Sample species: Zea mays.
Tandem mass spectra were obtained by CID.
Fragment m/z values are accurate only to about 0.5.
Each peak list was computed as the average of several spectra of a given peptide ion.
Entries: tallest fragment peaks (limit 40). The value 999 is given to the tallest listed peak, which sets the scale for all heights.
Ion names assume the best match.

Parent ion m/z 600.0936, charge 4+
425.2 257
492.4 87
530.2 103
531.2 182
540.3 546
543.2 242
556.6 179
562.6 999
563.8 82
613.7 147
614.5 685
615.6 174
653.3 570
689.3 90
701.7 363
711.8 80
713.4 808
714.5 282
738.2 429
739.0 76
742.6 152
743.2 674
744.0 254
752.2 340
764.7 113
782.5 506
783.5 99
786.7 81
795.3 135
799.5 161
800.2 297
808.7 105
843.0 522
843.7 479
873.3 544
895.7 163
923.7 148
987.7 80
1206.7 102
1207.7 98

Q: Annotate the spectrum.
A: y(3) 425.2, y(12)^3 492.4, y(13)^3 530.2, b(8)^2 531.2, y(4) 540.3, b(3) 543.2, y(14)^3 562.6, b(4) 614.5, b(4) isotope 615.6, y(5) 653.3, b(11)^2 701.7, b(5) 713.4, b(5) isotope 714.5, y(12)^2 738.2, b(12)-H2O^2 743.2, b(12)^2 752.2, y(6) 782.5, y(6) isotope 783.5, b(13)-H2O^2 799.5, b(13)^2 808.7, y(14)^2 843.0, b(14)^2 873.3, y(7) 895.7, b(7) 923.7, y(10) 1206.7

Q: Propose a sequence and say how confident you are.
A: (+229.16)-EALAVPLHMPLTIELDLHR (confidence 0.99)

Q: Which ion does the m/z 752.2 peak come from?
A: The annotation at m/z 752.2 is b(12)^2, which stands for the first 12 residues (EALAVPLHMPLT), charge 2+.

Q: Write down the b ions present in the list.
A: b3, b4, b5, b7, b8, b11, b12, b13 and b14.

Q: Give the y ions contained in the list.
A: y3, y4, y5, y6, y7, y10, y12, y13 and y14.